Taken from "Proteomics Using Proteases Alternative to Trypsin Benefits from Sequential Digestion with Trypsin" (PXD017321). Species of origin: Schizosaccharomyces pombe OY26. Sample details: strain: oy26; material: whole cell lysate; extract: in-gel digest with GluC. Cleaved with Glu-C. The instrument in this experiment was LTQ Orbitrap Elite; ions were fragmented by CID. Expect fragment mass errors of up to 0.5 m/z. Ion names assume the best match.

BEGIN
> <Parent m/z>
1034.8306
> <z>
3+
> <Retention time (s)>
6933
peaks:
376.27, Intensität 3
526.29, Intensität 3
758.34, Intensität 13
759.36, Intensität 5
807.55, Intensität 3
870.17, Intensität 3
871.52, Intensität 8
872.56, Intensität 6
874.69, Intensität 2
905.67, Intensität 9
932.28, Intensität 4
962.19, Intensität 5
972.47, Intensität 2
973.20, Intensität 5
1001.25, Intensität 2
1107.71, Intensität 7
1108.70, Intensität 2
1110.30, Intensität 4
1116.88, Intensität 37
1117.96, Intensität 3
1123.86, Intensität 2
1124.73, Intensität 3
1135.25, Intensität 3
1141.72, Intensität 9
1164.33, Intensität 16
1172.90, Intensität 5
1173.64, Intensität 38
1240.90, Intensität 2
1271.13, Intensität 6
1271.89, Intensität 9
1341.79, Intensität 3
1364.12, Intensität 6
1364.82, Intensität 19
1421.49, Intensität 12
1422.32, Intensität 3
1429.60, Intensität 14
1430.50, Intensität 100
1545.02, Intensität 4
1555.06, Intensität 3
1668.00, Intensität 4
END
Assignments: y3 (376.27), y7 (758.34), y7 M+1 (759.36), y8 (871.52), b17 2+ (932.28), b19-H2O 2+ (1001.25), b21-H2O 2+ (1107.71), y21 2+ (1110.30), b21 2+ (1116.88), y11-NH3 (1124.73), y11 (1141.72), b22-H2O 2+ (1164.33), y12 (1240.90), b24 2+ (1271.13), y13 (1341.79), b26 2+ (1364.12), b27 2+ (1429.60)
Candidates:
1) GMYTGQFVYC[Carbamidomethyl]GKNAALTVGNVLPVGEMPE (good, 90%)
Modified residues: carbamidomethylation on C10
Calculated mass: 3101.4661 Da
Share of listed intensity explained: 36%
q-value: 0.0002
From protein: Large ribosomal subunit protein uL2C (rpl803, P0CT72)
Position in protein: 80-108
Order not shown by the fragments: G1-V8, Y9-L16, G19-V21, P23-V24, G25-E26, P28-E29